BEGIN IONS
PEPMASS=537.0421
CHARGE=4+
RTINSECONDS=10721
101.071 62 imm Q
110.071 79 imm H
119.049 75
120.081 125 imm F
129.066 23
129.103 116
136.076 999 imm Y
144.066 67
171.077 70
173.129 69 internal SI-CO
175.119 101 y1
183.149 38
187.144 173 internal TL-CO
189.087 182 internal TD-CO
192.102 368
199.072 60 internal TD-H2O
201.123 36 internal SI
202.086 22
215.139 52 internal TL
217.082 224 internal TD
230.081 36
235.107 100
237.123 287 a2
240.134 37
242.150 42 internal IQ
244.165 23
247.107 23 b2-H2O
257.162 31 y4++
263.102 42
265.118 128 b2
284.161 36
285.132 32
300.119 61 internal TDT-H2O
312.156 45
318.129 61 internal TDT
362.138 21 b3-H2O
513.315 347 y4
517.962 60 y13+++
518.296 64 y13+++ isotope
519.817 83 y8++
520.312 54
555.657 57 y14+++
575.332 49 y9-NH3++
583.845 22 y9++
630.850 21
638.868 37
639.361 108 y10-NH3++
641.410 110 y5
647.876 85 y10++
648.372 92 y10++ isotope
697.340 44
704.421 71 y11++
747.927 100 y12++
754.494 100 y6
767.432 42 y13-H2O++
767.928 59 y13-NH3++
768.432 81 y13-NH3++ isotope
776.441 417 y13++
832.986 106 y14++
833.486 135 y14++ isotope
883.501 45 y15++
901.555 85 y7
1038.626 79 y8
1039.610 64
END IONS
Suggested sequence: YTDTLGSIQQHFLKPLQR
Confidence: 99%
Mods: none
Theoretical neutral mass: 2144.1378 Da
Precursor mass error: +0.7 ppm
Matched intensity: 79%
Measured neutral mass: 2144.139 Da
Stretches of unproven order: Y1-T2, P15-Q17

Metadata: The sample was prepared from Homo sapiens. Sample conditions: material: formalin-fixed paraffin-embedded tumor tissue; clinical group: diffuse large B-cell lymphoma; mixed: patient tumor and super-SILAC cell line standard; extract: tryptic peptides, strong anion exchange fractionation. The peptides come from proteins digested with trypsin. Fragmentation type: HCD.